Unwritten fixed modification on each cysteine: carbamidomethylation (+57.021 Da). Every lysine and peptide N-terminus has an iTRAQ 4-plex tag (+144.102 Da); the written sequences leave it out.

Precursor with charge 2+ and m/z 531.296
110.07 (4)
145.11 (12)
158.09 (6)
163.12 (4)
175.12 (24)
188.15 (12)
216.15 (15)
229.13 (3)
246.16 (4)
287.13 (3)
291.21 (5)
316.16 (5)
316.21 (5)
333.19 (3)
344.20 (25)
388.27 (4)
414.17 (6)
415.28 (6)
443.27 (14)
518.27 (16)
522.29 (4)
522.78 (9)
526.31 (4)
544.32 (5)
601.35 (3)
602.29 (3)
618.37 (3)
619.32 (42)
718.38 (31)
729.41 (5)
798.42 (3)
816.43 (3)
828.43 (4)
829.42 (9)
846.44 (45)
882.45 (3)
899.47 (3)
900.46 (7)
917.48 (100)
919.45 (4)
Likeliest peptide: AQVTGQSAR [99%]
PTMs: only the fixed ones
Theoretical neutral mass: 1060.5747 Da
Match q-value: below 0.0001
Protein match: Glycine--tRNA ligase (Gars1, Q9CZD3)
Protein positions: 370-378
Species: Mus musculus
Fragment assignments: 145.11 -> cleaved tag; 158.09 -> y1-NH3; 175.12 -> y1; 188.15 -> a1; 216.15 -> b1; 229.13 -> y2-NH3; 246.16 -> y2; 287.13 -> int. TGQ; 316.16 -> y3-NH3; 316.21 -> a2; 333.19 -> y3; 344.20 -> b2; 415.28 -> a3; 443.27 -> b3; 518.27 -> y5; 522.29 -> p-H2O^2; 522.78 -> p-NH3^2; 526.31 -> b4-H2O; 544.32 -> b4; 602.29 -> y6-NH3; 619.32 -> y6; 718.38 -> y7; 729.41 -> b6; 798.42 -> b7-H2O; 816.43 -> b7; 828.43 -> y8-H2O; 829.42 -> y8-NH3; 846.44 -> y8

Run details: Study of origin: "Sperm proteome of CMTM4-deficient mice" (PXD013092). The sample is from Mus musculus. Conditions of this sample: material: sperm; itraq mix: Cmtm4 knockout and wild type. Protease: trypsin. Instrument: Q Exactive.